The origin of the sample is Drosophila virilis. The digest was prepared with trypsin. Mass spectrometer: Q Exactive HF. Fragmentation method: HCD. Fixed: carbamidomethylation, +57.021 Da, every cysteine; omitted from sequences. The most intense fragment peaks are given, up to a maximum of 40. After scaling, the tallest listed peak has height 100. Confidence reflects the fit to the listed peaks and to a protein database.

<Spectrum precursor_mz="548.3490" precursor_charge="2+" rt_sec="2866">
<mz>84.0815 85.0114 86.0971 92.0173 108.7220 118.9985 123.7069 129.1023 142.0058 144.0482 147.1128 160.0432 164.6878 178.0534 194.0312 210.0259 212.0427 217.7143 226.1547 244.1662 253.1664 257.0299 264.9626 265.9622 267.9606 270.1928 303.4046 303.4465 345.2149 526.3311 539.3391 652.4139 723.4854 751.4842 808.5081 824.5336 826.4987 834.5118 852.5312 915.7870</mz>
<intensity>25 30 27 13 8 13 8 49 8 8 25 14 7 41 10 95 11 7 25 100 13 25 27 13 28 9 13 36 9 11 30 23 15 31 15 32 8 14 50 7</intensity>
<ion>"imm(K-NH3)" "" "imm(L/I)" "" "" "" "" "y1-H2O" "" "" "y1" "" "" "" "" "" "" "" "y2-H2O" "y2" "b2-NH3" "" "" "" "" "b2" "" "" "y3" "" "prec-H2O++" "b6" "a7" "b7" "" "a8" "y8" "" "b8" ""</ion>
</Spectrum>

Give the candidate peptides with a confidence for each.
LRPTLAVTPK [0.99]

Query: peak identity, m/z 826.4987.
The annotation at m/z 826.4987 is y8, which stands for the last 8 residues (PTLAVTPK), charge 1+.

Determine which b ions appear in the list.
b2, b6, b7 and b8.

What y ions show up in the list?
y1, y2, y3 and y8.